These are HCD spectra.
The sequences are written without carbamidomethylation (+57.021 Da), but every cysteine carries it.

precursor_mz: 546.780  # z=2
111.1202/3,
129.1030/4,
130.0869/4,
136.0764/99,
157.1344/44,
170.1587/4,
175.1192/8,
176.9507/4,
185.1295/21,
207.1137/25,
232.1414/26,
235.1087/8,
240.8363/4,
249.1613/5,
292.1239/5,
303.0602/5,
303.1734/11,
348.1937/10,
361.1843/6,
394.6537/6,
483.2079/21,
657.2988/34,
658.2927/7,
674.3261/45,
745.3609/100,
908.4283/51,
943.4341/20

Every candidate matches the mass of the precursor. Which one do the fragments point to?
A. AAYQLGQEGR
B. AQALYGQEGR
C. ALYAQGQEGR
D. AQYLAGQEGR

C
The b and y ions that match come to 3 for A, 3 for B, 8 for C and 3 for D.

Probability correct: 98%
Interpreted peaks: 136.0764 [imm Y] | 157.1344 [a(2)] | 175.1192 [y(1)] | 185.1295 [b(2)] | 207.1137 [internal-YA-CO] | 232.1414 [y(2)] | 235.1087 [internal-YA] | 348.1937 [b(3)] | 361.1843 [y(3)] | 657.2988 [y(6)-NH3] | 674.3261 [y(6)] | 745.3609 [y(7)] | 908.4283 [y(8)]